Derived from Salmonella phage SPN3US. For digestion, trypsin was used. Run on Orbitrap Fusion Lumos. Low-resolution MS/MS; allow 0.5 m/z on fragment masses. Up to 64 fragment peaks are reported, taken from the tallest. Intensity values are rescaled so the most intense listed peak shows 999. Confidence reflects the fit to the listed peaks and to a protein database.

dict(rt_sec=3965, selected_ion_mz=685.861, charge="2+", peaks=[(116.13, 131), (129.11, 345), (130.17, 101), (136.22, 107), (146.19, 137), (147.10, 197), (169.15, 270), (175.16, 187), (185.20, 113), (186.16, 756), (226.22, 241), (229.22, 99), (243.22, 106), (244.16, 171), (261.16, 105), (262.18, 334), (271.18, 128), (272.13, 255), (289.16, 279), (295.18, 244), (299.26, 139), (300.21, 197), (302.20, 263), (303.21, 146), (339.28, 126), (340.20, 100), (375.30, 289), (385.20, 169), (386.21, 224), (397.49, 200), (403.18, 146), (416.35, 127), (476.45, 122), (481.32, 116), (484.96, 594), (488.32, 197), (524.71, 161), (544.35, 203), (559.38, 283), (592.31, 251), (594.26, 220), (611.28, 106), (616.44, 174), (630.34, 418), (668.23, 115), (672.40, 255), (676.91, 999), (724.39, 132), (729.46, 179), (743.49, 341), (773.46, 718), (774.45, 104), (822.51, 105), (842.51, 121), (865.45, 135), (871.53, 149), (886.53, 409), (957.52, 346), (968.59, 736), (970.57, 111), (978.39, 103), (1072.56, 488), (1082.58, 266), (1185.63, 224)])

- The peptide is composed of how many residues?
  Its length is 12 residues.

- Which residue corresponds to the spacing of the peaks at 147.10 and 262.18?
  The interval measures 115.08 and matches aspartate (D), residue mass 115.03.

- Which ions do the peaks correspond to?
  147.10	y1 +K
262.18	y2 +D
375.30	y3 +L
488.32	y4 +L
559.38	y5 +A
630.34	y6 +A
743.49	y7 +L
871.53	y8 +Q
968.59	y9 +P
484.96	y9^2
1082.58	y10 +N
289.16	b2 +QC[+57.0215]
403.18	b3 +N
129.11	y1-H2O
244.16	y2-H2O
271.18	b2-H2O
272.13	b2-NH3
385.20	b3-H2O
386.21	b3-NH3
611.28	b5-NH3
724.39	b6-NH3
865.45	b8-H2O
261.16	a2
676.91	parent-H2O^2

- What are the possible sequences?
  1. QC[+57.0215]NPQLAALLDK (0.99)